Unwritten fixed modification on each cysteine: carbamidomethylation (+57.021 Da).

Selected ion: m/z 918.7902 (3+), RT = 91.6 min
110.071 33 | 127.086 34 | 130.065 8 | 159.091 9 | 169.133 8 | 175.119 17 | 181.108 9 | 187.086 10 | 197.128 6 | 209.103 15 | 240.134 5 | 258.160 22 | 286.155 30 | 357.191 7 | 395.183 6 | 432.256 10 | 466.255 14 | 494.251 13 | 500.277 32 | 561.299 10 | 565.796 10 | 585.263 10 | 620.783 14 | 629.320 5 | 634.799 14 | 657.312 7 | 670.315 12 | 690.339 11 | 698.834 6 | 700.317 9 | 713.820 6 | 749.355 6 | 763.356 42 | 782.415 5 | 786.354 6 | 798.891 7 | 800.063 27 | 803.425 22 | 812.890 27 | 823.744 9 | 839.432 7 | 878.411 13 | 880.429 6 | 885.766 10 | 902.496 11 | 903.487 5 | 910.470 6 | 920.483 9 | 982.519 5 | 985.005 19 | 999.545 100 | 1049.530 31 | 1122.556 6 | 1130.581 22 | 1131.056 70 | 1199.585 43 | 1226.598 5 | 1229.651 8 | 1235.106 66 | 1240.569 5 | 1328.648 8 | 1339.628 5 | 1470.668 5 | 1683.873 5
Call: VWAHYEERPVEEVMPVLEEKER
Reliability: 99%
Molecular formula: C123H188N32O38S
Explained intensity: 81%
Protein match: Staphylococcal nuclease domain-containing protein 1 (Snd1, Q78PY7)
Residues: 657-678
Identified fragments:
mz,ion
999.545,y8
1131.056,y18²⁺
1235.106,y20²⁺
1199.585,y19²⁺
763.356,b12²⁺
110.071,imm(H)
500.277,y8²⁺
1049.530,y17²⁺
286.155,b2
812.890,b13²⁺
800.063,y19³⁺
258.160,a2
1130.581,y9
803.425,y6
985.005,y16²⁺
175.119,y1
209.103,int. AH
466.255,a4
878.411,b14²⁺
494.251,b4
690.339,y5
902.496,y7
885.766,y21³⁺
561.299,y4
565.796,y9²⁺
432.256,y3
920.483,y15²⁺
159.091,imm(W)
823.744,y20³⁺
181.108,int. AH-CO
169.133,int. PV-CO
1229.651,y10
657.312,b5
357.191,b3
786.354,b6
197.128,int. PV
698.834,b11²⁺
395.183,int. WAH
982.519,y8-NH3
1226.598,y20-NH3²⁺
1683.873,y14
629.320,a5

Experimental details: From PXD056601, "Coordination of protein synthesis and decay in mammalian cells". The sample was sourced from Mus musculus. Protein digestion was performed with trypsin. MS/MS on Orbitrap Exploris 480, fragmentation by HCD.